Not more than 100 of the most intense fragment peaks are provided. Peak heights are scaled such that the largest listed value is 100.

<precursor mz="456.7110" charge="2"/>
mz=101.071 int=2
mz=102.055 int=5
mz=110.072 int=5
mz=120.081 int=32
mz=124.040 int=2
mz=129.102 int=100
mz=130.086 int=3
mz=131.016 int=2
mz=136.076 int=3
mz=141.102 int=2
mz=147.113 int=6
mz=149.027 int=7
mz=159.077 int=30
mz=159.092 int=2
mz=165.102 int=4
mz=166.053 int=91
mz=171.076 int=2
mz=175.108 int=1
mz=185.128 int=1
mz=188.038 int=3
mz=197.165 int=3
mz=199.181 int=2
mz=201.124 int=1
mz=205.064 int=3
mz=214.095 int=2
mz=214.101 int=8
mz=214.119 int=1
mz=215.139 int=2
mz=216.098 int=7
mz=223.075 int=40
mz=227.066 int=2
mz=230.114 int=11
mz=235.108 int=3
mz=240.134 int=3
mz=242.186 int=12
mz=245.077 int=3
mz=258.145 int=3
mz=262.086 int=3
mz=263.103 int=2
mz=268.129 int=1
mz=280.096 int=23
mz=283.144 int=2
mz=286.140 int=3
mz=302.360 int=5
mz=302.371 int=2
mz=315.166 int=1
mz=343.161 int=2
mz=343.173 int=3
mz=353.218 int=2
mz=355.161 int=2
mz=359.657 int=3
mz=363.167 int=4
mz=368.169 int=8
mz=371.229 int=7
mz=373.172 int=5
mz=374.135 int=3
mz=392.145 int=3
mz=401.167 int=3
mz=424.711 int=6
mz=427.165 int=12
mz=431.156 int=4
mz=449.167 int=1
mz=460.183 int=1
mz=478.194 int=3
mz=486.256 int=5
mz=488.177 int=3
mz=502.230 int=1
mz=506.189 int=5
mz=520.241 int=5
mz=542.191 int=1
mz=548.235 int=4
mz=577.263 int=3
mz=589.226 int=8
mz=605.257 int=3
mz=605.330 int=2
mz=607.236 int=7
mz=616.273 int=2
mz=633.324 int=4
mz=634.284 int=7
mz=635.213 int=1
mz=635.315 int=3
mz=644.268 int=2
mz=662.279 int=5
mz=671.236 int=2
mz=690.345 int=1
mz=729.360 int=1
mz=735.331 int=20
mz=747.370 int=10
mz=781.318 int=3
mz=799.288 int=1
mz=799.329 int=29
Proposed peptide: IKEDFGGM[+15.9949] - firm, 99%
PTMs: oxidation on M8
Elemental formula: C39H61N9O14S
Explained intensity: 60%
Cleavages seen: 7 of 7
Organism: Legionella pneumophila
Measured neutral mass: 911.407 Da
Termini: one end was not made by the enzyme
Residues whose order the peaks leave open: none
Identified fragments: imm(E) = 102.055, imm(F) = 120.081, y2-CH4SO = 159.077, y1 = 166.053, y2-H2O = 205.064, y3-CH4SO = 216.098, y2 = 223.075, int ED-H2O = 227.066, int DF-CO = 235.108, int KE-H2O = 240.134, b2 = 242.186, int ED = 245.077, int KE = 258.145, y3-H2O = 262.086, int DF = 263.103, y3 = 280.096, b3-H2O = 353.218, int KED-H2O = 355.161, y4-CH4SO = 363.167, b3 = 371.229, int KED = 373.172, int EDF-H2O = 374.135, int EDF = 392.145, prec-CH4SO++ = 424.711, y4 = 427.165, int EDFG = 449.167, y5-CH4SO = 478.194, b4 = 486.256, int KEDF = 520.241, y5 = 542.191, a5 = 605.330, y6-CH4SO = 607.236, b5 = 633.324, y6 = 671.236, b6 = 690.345, b7-H2O = 729.360, y7-CH4SO = 735.331, b7 = 747.370, y7-H2O = 781.318, y7 = 799.329

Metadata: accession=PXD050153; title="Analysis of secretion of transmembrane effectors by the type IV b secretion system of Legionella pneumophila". This sample is of Legionella pneumophila origin. Enzyme: trypsin. The instrument in this experiment was Q Exactive; ions were fragmented by HCD.